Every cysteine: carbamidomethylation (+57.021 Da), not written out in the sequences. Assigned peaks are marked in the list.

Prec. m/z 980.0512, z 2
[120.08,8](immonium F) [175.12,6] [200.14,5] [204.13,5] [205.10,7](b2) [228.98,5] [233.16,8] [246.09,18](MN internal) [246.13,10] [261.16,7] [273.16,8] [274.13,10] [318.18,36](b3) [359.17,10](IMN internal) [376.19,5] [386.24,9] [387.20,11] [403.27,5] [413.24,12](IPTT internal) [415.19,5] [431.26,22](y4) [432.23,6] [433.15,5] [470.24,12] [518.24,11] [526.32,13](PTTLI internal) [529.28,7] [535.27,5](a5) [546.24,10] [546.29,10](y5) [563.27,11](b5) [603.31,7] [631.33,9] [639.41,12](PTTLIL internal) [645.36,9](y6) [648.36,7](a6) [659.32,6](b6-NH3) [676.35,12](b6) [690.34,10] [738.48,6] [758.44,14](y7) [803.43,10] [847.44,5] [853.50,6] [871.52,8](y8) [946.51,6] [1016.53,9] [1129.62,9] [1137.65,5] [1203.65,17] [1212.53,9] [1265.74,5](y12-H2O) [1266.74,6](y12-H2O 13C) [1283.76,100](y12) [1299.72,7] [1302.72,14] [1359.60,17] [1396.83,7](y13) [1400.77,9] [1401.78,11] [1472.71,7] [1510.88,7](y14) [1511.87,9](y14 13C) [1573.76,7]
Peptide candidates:
* FGIMNIPTTLILVDGQVK: 0.99
Calculated monoisotopic mass: 1958.0911 Da
Mass error: -1.6 ppm
Intensity explained: 52%
Precursor neutral mass: 1958.088 Da
Order taken from the database: F1-G2, P7-L10, G15-K18
Further peaks fit a co-eluting peptide: DGTITAVVGTVVGNLGAPYR/2 at m/z 980.53, with 175.12 y1, 847.44 y8, 946.51 y9, 1203.65 y12, 1302.72 y13, 1401.78 y14

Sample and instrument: Recorded for this sample: organism: Metallosphaera javensis and Candidatus Micrarchaeota ARM-1; material: whole cells; treatment: co-culture with symbiont ARM-1. Proteins were proteolysed with trypsin. Instrument and fragmentation method: Orbitrap Exploris 480, HCD.